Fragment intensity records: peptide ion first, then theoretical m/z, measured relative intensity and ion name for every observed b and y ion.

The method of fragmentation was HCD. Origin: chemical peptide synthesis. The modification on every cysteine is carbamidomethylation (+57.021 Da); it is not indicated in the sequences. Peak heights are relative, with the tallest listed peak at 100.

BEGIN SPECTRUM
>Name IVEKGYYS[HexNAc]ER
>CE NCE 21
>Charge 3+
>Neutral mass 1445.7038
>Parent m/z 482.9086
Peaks
175.119 , 8 [y1]; 213.160 , 44 [b2]; 304.162 , 2 [y2]; 342.202 , 12 [b3]; 427.226 , 2 [b7^2]; 470.297 , 9 [b4];
527.319 , 3 [b5]; 553.262 , 5 [y7^2]; 594.273 , 6 [y3]; 617.783 , 100 [y8^2]; 667.317 , 51 [y9^2]; 690.382 , 7 [b6]
END SPECTRUM

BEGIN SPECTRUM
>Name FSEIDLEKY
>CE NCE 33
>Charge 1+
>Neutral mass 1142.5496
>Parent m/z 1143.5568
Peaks
182.081 , 1 [y1]; 235.108 , 26 [b2]; 310.176 , 82 [y2]; 364.150 , 77 [b3]; 439.219 , 29 [y3]; 477.234 , 29 [b4];
552.303 , 32 [y4]; 592.261 , 100 [b5]; 667.330 , 36 [y5]; 705.345 , 20 [b6]; 780.414 , 14 [y6]; 834.388 , 15 [b7];
909.456 , 6 [y7]; 962.483 , 5 [b8]; 996.488 , 5 [y8]
END SPECTRUM

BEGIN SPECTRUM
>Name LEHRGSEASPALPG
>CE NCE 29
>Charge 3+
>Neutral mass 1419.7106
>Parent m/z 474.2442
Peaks
173.092 , 100 [y2]; 243.134 , 1 [b2]; 286.176 , 2 [y3]; 440.717 , 4 [b8^2]; 484.233 , 22 [b9^2]; 532.760 , 20 [b10^2];
568.278 , 39 [b11^2]; 624.820 , 6 [b12^2]; 809.390 , 2 [b7]; 880.427 , 2 [b8]; 967.459 , 12 [b9]; 1135.549 , 15 [b11]
END SPECTRUM

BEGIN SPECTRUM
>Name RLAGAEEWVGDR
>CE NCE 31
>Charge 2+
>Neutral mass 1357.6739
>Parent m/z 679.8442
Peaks
175.119 , 100 [y1]; 270.192 , 2 [b2]; 341.230 , 2 [b3]; 347.167 , 3 [y3]; 446.236 , 2 [y4]; 457.230 , 3 [b8^2];
598.331 , 24 [b6]; 632.315 , 44 [y5]; 727.373 , 59 [b7]; 761.358 , 28 [y6]; 890.400 , 4 [y7]; 913.453 , 34 [b8];
961.437 , 3 [y8]; 1012.521 , 30 [b9]; 1018.459 , 15 [y9]; 1069.542 , 8 [b10]; 1089.496 , 32 [y10]; 1184.569 , 93 [b11];
1202.580 , 48 [y11]
END SPECTRUM

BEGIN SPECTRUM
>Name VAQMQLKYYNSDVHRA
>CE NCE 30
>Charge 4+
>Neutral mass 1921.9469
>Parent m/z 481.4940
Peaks
171.113 , 52 [b2]; 192.111 , 18 [y3^2]; 241.645 , 38 [y4^2]; 246.156 , 20 [y2]; 299.171 , 13 [b3]; 342.675 , 20 [y6^2];
383.215 , 87 [y3]; 399.696 , 20 [y7^2]; 430.212 , 5 [b4]; 482.283 , 90 [y4]; 542.268 , 25 [y13^3]; 558.270 , 3 [b5];
562.760 , 20 [y9^2]; 584.954 , 11 [y14^3]; 597.310 , 61 [y5]; 608.633 , 31 [y15^3]; 620.313 , 3 [b10^2]; 626.807 , 49 [y10^2];
683.349 , 52 [y11^2]; 684.342 , 72 [y6]; 721.343 , 3 [b12^2]; 747.378 , 36 [y12^2]; 798.385 , 49 [y7]; 812.899 , 100 [y13^2];
961.449 , 26 [y8]; 1124.512 , 25 [y9]; 1252.607 , 8 [y10]
END SPECTRUM

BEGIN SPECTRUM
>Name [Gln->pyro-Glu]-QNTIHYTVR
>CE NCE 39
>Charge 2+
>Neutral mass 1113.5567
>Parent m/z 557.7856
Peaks
175.119 , 44 [y1]; 226.082 , 13 [b2]; 274.187 , 10 [y2]; 327.130 , 32 [b3]; 338.182 , 62 [y5^2]; 375.235 , 40 [y3];
394.724 , 3 [y6^2]; 440.214 , 2 [b4]; 445.248 , 1 [y7^2]; 538.298 , 100 [y4]; 577.273 , 14 [b5]; 675.357 , 97 [y5];
740.336 , 3 [b6]; 788.441 , 9 [y6]; 841.384 , 2 [b7]; 889.489 , 2 [y7]
END SPECTRUM

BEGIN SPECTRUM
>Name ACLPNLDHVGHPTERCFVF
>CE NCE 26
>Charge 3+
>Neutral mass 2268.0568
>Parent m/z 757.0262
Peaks
166.086 , 3 [y1]; 232.075 , 41 [b2]; 345.159 , 10 [b3]; 528.253 , 3 [y8^2]; 607.790 , 3 [b11^2]; 625.293 , 1 [y10^2];
674.827 , 2 [y11^2]; 728.355 , 2 [y5]; 743.356 , 4 [y12^2]; 800.870 , 4 [y13^2]; 857.397 , 3 [y6]; 914.433 , 4 [y15^2];
962.960 , 100 [y16^2]; 1019.502 , 22 [y17^2]; 1020.493 , 7 [b9]; 1052.496 , 2 [b18^2]; 1055.498 , 7 [y8]; 1249.578 , 2 [y10]
END SPECTRUM

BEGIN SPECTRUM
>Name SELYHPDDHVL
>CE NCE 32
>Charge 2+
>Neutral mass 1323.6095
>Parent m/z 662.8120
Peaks
132.102 , 21 [y1]; 217.082 , 99 [b2]; 231.170 , 17 [y2]; 330.166 , 80 [b3]; 368.229 , 10 [y3]; 416.701 , 23 [y7^2];
483.256 , 15 [y4]; 493.229 , 8 [b4]; 498.233 , 10 [y8^2]; 547.731 , 94 [b9^2]; 597.265 , 17 [b10^2]; 598.283 , 13 [y5];
630.288 , 57 [b5]; 695.336 , 100 [y6]; 832.395 , 38 [y7]; 842.368 , 11 [b7]; 957.395 , 88 [b8]; 995.458 , 21 [y8];
1094.454 , 67 [b9]; 1108.542 , 19 [y9]
END SPECTRUM